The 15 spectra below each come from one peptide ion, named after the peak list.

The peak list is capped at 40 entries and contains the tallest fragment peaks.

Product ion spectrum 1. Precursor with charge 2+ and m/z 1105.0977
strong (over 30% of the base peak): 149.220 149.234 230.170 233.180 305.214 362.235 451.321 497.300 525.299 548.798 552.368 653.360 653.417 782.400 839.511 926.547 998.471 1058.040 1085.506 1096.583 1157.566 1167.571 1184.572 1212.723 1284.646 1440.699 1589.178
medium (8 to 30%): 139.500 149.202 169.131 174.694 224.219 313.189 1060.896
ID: (tmtpro)-GYQETDSVVSSVTTK(tmtpro)
Match probability: 0.99
Molecular formula: C83[13C]14H159N19[15N]4O34
Source protein: P2X purinoceptor 4 (P2rx4, Q9JJX6)
Species: Mus musculus
Precursor neutral mass: 2208.181 Da
Peak identities: 451.32 [y1 +K(tmtpro)], 552.37 [y2 +T], 653.42 [y3 +T], 839.51 [y5 +SV], 926.55 [y6 +S], 362.24 [b1 +(tmtpro)-G], 525.30 [b2 +Y], 653.36 [b3 +Q], 782.40 [b4 +E], 998.47 [b6 +TD], 1085.51 [b7 +S], 1184.57 [b8 +V], 497.30 [a2], 1096.58 [precursor-17^2], 305.21 [tag ion]

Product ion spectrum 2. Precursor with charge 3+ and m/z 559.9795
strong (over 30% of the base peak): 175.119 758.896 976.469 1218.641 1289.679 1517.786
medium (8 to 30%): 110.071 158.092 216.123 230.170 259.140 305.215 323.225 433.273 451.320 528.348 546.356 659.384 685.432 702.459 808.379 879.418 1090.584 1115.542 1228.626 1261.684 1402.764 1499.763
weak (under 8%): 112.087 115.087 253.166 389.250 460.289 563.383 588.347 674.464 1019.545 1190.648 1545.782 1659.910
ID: [+304.2071]-QLRPAC[+45.9877]AQALTR
Match probability: 0.90
Source protein: Mitochondrial Rho GTPase 2 (Rhot2, Q8JZN7)
Species: Mus musculus
Precursor neutral mass: 1676.917 Da
Peak identities: 175.12 [y1 +R], 389.25 [y3 +LT], 460.29 [y4 +A], 588.35 [y5 +Q], 659.38 [y6 +A], 808.38 [y7 +C[+45.9877]], 879.42 [y8 +A], 976.47 [y9 +P], 433.27 [b1 +[+304.2071]-Q], 546.36 [b2 +L], 702.46 [b3 +R], 1019.55 [b6 +PAC[+45.9877]], 1090.58 [b7 +A], 1218.64 [b8 +Q], 1289.68 [b9 +A], 1402.76 [b10 +L], 158.09 [y1-17], 259.14 [y2-17], 1115.54 [y10-17], 1228.63 [y11-17], 528.35 [b2-18], 685.43 [b3-17], 674.46 [a3], 1190.65 [a8], 1261.68 [a9], 112.09 [imm. R-17], 305.22 [tag ion]

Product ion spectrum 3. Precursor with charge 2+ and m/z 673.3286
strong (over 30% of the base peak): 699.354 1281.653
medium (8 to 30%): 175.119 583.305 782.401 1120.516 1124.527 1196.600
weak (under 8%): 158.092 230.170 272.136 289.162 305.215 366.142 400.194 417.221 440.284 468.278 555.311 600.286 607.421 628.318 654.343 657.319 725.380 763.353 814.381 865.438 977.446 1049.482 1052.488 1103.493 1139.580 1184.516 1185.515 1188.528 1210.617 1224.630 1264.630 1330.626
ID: (tmtpro)-YDAAGM(ox)QNR
Match probability: 0.99
Molecular formula: C49[13C]7H89N15[15N]2O19S
Source protein: Broad substrate specificity ATP-binding cassette transporter ABCG2 (Abcg2, Q7TMS5)
Species: Mus musculus
Precursor neutral mass: 1344.643 Da
Peak identities: 175.12 [y1 +R], 289.16 [y2 +N], 417.22 [y3 +Q], 763.35 [y7], 468.28 [b1 +(tmtpro)-Y], 583.31 [b2 +D], 654.34 [b3 +A], 725.38 [b4 +A], 782.40 [b5 +G], 158.09 [y1-17], 272.14 [y2-17], 400.19 [y3-17], 628.32 [y6-64], 699.35 [y7-64], 814.38 [y8-64], 865.44 [b6-64], 440.28 [a1], 555.31 [a2], 305.22 [tag ion]

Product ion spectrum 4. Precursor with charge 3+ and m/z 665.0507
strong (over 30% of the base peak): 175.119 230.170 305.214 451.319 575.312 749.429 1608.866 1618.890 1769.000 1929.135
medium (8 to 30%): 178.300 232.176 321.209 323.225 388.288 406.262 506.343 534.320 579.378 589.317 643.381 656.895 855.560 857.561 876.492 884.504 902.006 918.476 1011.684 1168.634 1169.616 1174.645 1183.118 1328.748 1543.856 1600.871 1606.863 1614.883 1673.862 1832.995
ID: (tmtpro)-TQM(ox)WDK(tmtpro)QK(tmtpro)
Match probability: 0.99
Molecular formula: C70[13C]21H148N16[15N]6O24S
Source protein: Transmembrane emp24 domain-containing protein 4 (Tmed4, Q8R1V4)
Species: Mus musculus
Precursor neutral mass: 1992.130 Da
Peak identities: 451.32 [y1 +K(tmtpro)], 579.38 [y2 +Q], 1011.68 [y3 +K(tmtpro)], 506.34 [y3^2], 656.90 [y5^2 +WD], 406.26 [b1 +(tmtpro)-T], 534.32 [b2 +Q], 305.21 [tag ion]

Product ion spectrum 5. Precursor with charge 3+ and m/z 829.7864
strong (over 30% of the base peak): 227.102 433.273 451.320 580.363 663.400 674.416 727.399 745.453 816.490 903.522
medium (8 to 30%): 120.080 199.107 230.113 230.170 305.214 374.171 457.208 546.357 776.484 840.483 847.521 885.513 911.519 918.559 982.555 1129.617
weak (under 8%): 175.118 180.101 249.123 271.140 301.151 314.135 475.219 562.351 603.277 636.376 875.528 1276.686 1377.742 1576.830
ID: (tmtpro)-QLQAASPEFTQAAIM(ox)EK(tmtpro)
Match probability: 0.99
Molecular formula: C97[13C]14H181N23[15N]4O34S
Source protein: Aromatic-L-amino-acid decarboxylase (Ddc, O88533)
Species: Mus musculus
Precursor neutral mass: 2486.337 Da
Peak identities: 451.32 [y1 +K(tmtpro)], 580.36 [y2 +E], 727.40 [y3 +M(ox)], 840.48 [y4 +I], 911.52 [y5 +A], 982.56 [y6 +A], 433.27 [b1 +(tmtpro)-Q], 546.36 [b2 +L], 674.42 [b3 +Q], 745.45 [b4 +A], 816.49 [b5 +A], 903.52 [b6 +S], 1129.62 [b8 +PE], 1276.69 [b9 +F], 1377.74 [b10 +T], 1576.83 [b12 +QA], 562.35 [y2-18], 663.40 [y3-64], 776.48 [y4-64], 847.52 [y5-64], 918.56 [y6-64], 885.51 [b6-18], 875.53 [a6], 199.11 [internal-PE-28], 227.10 [internal-PE], 230.11 [internal-TQ], 249.12 [internal-FT], 271.14 [internal-QAA], 301.15 [internal-TQA], 314.14 [internal-SPE], 374.17 [internal-PEF], 475.22 [internal-PEFT], 603.28 [internal-PEFTQ], 120.08 [imm. F], 305.21 [tag ion]

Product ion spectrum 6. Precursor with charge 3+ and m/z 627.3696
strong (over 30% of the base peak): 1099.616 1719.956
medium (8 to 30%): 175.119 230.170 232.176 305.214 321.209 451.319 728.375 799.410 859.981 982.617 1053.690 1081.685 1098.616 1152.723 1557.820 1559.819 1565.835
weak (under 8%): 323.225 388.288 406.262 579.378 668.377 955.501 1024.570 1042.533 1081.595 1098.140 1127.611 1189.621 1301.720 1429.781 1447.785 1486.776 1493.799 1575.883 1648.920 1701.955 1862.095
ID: [+304.2071]-TK[+304.2071]SGVAC[+45.9877]QK[+304.2071]
Match probability: 0.90
Source protein: Plasminogen (Plg, P20918)
Species: Mus musculus
Precursor neutral mass: 1879.087 Da
Peak identities: 451.32 [y1 +K[+304.2071]], 579.38 [y2 +Q], 728.38 [y3 +C[+45.9877]], 799.41 [y4 +A], 955.50 [y6 +GV], 1042.53 [y7 +S], 406.26 [b1 +[+304.2071]-T], 982.62 [b4 +K[+304.2071]SG], 1081.69 [b5 +V], 1152.72 [b6 +A], 1301.72 [b7 +C[+45.9877]], 1429.78 [b8 +Q], 1053.69 [a5], 305.21 [tag ion]

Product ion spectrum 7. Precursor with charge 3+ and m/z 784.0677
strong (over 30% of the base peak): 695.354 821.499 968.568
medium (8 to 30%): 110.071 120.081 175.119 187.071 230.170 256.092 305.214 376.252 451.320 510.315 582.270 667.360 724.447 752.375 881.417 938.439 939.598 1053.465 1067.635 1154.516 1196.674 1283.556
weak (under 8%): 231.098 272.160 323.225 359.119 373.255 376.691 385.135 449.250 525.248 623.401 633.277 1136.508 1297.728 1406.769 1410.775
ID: [+304.2071]-AC[+45.9877]GLGEGDTEVFPTLHVVR
Match probability: 0.90
Source protein: Non-lysosomal glucosylceramidase (Gba2, Q69ZF3)
Species: Mus musculus
Precursor neutral mass: 2349.181 Da
Peak identities: 175.12 [y1 +R], 373.26 [y3 +VV], 510.32 [y4 +H], 623.40 [y5 +L], 724.45 [y6 +T], 821.50 [y7 +P], 968.57 [y8 +F], 1067.64 [y9 +V], 1196.67 [y10 +E], 1297.73 [y11 +T], 376.25 [b1 +[+304.2071]-A], 525.25 [b2 +C[+45.9877]], 582.27 [b3 +G], 695.35 [b4 +L], 752.38 [b5 +G], 881.42 [b6 +E], 938.44 [b7 +G], 1053.47 [b8 +D], 1154.52 [b9 +T], 1283.56 [b10 +E], 1136.51 [b9-18], 667.36 [a4], 187.07 [internal-GE], 231.10 [internal-TE], 359.12 [internal-GEGD], 449.25 [internal-PTLH], 110.07 [imm. H], 120.08 [imm. F], 305.21 [tag ion]

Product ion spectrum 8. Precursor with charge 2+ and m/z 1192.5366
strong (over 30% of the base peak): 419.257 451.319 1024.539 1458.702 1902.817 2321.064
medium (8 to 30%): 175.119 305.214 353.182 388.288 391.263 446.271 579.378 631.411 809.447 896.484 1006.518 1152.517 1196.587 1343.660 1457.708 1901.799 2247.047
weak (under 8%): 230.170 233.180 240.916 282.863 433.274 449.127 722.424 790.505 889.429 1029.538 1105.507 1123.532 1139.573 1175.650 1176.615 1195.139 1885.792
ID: [+304.2071]-NPM[+15.9949]C[+45.9877]DNFGDQSSYISAIR
Match probability: 0.90
Source protein: Nuclear RNA export factor 1 (Nxf1, Q99JX7)
Species: Mus musculus
Precursor neutral mass: 2383.059 Da
Peak identities: 175.12 [y1 +R], 446.27 [y4 +SAI], 722.42 [y6 +YI], 809.45 [y7 +S], 896.48 [y8 +S], 1024.54 [y9 +Q], 1139.57 [y10 +D], 1196.59 [y11 +G], 1343.66 [y12 +F], 1457.71 [y13 +N], 419.26 [b1 +[+304.2071]-N], 1006.52 [y9-18], 391.26 [a1], 305.21 [tag ion]

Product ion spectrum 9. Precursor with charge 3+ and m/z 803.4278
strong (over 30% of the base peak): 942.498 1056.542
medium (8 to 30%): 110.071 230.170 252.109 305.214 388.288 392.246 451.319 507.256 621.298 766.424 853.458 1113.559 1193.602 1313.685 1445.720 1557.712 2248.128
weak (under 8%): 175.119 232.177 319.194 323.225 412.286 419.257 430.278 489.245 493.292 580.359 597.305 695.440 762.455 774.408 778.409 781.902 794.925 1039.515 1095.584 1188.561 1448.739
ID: [+304.2071]-NK[+304.2071]PC[+45.9877]TDLESGEEK[+304.2071]
Match probability: 0.90
Source protein: N-acetylneuraminate (7)9-O-acetyltransferase (Casd1, Q7TN73)
Species: Mus musculus
Precursor neutral mass: 2407.262 Da
Peak identities: 451.32 [y1 +K[+304.2071]], 580.36 [y2 +E], 766.42 [y4 +GE], 853.46 [y5 +S], 1095.58 [y7 +LE], 1557.71 [y11], 419.26 [b1 +[+304.2071]-N], 1313.69 [b6], 778.41 [b8^2 +LE], 305.21 [tag ion]

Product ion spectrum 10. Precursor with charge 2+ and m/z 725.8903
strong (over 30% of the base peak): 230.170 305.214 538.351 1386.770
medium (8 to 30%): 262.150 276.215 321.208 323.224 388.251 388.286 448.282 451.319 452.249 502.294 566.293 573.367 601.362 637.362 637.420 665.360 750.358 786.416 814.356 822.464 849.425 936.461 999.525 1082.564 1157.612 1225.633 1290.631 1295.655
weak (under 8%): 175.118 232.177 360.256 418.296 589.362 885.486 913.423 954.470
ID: [+304.2071]-M[+15.9949]NVC[+45.9877]VSK[+304.2071]
Match probability: 0.90
Source protein: Heterogeneous nuclear ribonucleoprotein L (Hnrnpl, Q8R081)
Species: Mus musculus
Precursor neutral mass: 1449.766 Da
Peak identities: 451.32 [y1 +K[+304.2071]], 538.35 [y2 +S], 637.42 [y3 +V], 786.42 [y4 +C[+45.9877]], 885.49 [y5 +V], 999.53 [y6 +N], 452.25 [b1 +[+304.2071]-M[+15.9949]], 566.29 [b2 +N], 665.36 [b3 +V], 814.36 [b4 +C[+45.9877]], 913.42 [b5 +V], 502.29 [b2-64], 601.36 [b3-64], 750.36 [b4-64], 849.43 [b5-64], 936.46 [b6-64], 637.36 [a3], 305.21 [tag ion]

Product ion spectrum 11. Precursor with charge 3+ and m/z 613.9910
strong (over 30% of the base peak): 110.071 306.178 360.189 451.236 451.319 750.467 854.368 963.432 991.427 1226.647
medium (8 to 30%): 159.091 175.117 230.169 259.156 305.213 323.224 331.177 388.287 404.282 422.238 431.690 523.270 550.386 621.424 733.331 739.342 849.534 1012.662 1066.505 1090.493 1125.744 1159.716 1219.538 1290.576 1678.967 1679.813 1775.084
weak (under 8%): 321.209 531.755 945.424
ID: [+304.2071]-C[+45.9877]GVEDHVEAVK[+304.2071]
Match probability: 0.90
Precursor neutral mass: 1838.951 Da
Peak identities: 451.32 [y1 +K[+304.2071]], 550.39 [y2 +V], 621.42 [y3 +A], 750.47 [y4 +E], 849.53 [y5 +V], 739.34 [b4], 854.37 [b5 +D], 991.43 [b6 +H], 1090.49 [b7 +V], 1219.54 [b8 +E], 1290.58 [b9 +A], 963.43 [a6], 110.07 [imm. H], 305.21 [tag ion]

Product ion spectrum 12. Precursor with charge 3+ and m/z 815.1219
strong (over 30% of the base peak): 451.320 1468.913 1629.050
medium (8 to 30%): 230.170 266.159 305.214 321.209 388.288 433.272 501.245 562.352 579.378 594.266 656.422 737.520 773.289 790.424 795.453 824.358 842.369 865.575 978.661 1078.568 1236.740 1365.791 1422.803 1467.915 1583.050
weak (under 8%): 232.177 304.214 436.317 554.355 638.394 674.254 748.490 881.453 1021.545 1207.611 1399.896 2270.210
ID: (tmtpro)-QK(tmtpro)LEEEGPESEQK(tmtpro)
Match probability: 0.99
Molecular formula: C87[13C]21H178N20[15N]6O36
Source protein: Homeobox protein EMX1 (Emx1, Q04742)
Species: Mus musculus
Precursor neutral mass: 2442.344 Da
Peak identities: 451.32 [y1 +K(tmtpro)], 579.38 [y2 +Q], 795.45 [y4 +SE], 1021.55 [y6 +PE], 1078.57 [y7 +G], 1207.61 [y8 +E], 433.27 [b1 +(tmtpro)-Q], 865.58 [b2 +K(tmtpro)], 978.66 [b3 +L], 554.36 [b4^2 +E], 1236.74 [b5 +E], 1365.79 [b6 +E], 1422.80 [b7 +G], 562.35 [y2-17], 305.21 [tag ion]

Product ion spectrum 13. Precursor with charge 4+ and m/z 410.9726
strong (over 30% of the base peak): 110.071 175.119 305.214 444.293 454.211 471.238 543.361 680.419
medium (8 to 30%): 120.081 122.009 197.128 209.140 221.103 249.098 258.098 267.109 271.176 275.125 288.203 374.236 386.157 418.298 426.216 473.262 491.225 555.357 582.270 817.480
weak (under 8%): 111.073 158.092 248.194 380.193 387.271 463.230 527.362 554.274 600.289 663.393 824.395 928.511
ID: [+304.2071]-C[+45.9877]QLEHHVGVLR
Match probability: 0.90
Source protein: Nesprin-2 (Syne2, Q6ZWQ0)
Species: Mus musculus
Precursor neutral mass: 1639.861 Da
Peak identities: 175.12 [y1 +R], 288.20 [y2 +L], 387.27 [y3 +V], 444.29 [y4 +G], 543.36 [y5 +V], 680.42 [y6 +H], 817.48 [y7 +H], 454.21 [b1 +[+304.2071]-C[+45.9877]], 582.27 [b2 +Q], 824.40 [b4 +LE], 158.09 [y1-17], 271.18 [y2-17], 663.39 [y6-17], 928.51 [y8-18], 426.22 [a1], 554.27 [a2], 249.10 [internal-EH-18], 267.11 [internal-EH], 275.13 [internal-HH], 380.19 [internal-LEH], 110.07 [imm. H], 305.21 [tag ion], 111.07 [imm. H iso1]

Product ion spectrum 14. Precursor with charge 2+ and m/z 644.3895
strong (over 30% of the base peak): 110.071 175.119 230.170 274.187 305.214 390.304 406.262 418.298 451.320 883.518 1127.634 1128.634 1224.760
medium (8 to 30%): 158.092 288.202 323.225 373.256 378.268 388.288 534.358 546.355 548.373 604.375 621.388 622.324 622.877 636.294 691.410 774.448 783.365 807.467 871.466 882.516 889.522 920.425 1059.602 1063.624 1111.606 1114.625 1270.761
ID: (tmtpro)-TPVGNLLNR
Match probability: 0.90
Molecular formula: C50[13C]7H99N15[15N]2O16
Source protein: ATP-binding cassette sub-family C member 6 (Abcc6, Q9R1S7)
Species: Mus musculus
Precursor neutral mass: 1286.764 Da
Peak identities: 175.12 [y1 +R], 882.52 [y8], 406.26 [b1 +(tmtpro)-T], 158.09 [y1-17], 378.27 [a1], 305.21 [tag ion]

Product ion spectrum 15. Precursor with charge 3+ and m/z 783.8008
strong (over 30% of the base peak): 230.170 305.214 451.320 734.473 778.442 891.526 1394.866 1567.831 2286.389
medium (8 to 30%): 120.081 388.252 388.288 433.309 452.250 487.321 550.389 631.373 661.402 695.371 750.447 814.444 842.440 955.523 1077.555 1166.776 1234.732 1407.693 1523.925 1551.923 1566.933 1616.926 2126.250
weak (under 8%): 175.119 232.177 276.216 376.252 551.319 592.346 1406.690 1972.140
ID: (tmtpro)-M(ox)VSGFIPMK(tmtpro)PSVK(tmtpro)
Match probability: 0.99
Molecular formula: C89[13C]21H184N18[15N]6O26S2
Source protein: Pregnancy zone protein (Pzp, Q61838)
Species: Mus musculus
Precursor neutral mass: 2348.381 Da
Peak identities: 451.32 [y1 +K(tmtpro)], 550.39 [y2 +V], 734.47 [y4 +PS], 1166.78 [y5 +K(tmtpro)], 1394.87 [y7 +PM], 452.25 [b1 +(tmtpro)-M(ox)], 551.32 [b2 +V], 695.37 [b4 +SG], 842.44 [b5 +F], 955.52 [b6 +I], 433.31 [y1-18], 891.53 [y11-17^2], 487.32 [b2-64], 631.37 [b4-64], 778.44 [b5-64], 1551.92 [b9-64], 814.44 [a5], 661.40 [internal-PMK(tmtpro)], 120.08 [imm. F], 305.21 [tag ion]

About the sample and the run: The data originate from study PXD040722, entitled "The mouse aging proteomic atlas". The material is from Mus musculus. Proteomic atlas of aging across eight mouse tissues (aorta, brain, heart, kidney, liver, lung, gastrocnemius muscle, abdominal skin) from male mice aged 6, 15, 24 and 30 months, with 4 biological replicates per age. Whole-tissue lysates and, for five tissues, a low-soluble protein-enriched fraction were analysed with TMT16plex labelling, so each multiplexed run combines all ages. Protein cleavage by trypsin. The instrument used was Orbitrap Fusion Lumos.